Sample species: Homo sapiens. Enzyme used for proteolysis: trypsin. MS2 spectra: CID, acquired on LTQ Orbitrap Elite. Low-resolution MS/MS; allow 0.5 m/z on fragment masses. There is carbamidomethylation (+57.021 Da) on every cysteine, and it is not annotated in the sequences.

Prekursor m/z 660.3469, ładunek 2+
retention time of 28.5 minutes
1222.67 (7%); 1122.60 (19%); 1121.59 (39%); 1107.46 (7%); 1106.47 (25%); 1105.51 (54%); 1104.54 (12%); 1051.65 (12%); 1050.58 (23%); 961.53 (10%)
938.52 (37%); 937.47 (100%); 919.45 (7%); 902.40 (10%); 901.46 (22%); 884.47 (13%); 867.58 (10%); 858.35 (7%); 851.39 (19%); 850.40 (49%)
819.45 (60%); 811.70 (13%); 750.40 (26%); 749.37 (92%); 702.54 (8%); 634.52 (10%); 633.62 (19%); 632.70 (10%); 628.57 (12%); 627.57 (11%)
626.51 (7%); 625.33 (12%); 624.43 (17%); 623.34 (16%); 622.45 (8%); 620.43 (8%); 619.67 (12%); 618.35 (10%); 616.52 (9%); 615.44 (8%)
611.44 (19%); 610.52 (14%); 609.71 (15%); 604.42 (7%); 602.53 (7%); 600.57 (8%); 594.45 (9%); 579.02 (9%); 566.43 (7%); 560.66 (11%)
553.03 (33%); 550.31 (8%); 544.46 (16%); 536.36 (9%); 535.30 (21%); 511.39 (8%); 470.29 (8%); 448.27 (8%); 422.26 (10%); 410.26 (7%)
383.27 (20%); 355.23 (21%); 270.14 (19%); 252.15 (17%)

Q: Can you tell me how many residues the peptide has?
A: Peptide length = 13 residues.

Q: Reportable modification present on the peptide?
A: No modification to report.

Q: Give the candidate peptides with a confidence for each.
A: PTALSTPSFSSPK (confidence 0.99)

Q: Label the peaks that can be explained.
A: 937.47 y9+ | 749.37 y7+ | 850.40 y8+ | 1121.59 y11+ | 938.52 y9+ M+1 | 750.40 y7+ M+1 | 1050.58 y10+ | 355.23 a4+ | 383.27 b4+ | 1122.60 y11+ M+1 | 270.14 b3+ | 851.39 y8+ M+1 | 252.15 b3-H2O+ | 884.47 b9-H2O+ | 1104.54 y11-NH3+ | 1051.65 y10+ M+1 | 961.53 a10+ | 470.29 b5+ | 1222.67 y12+ | 919.45 y9-H2O+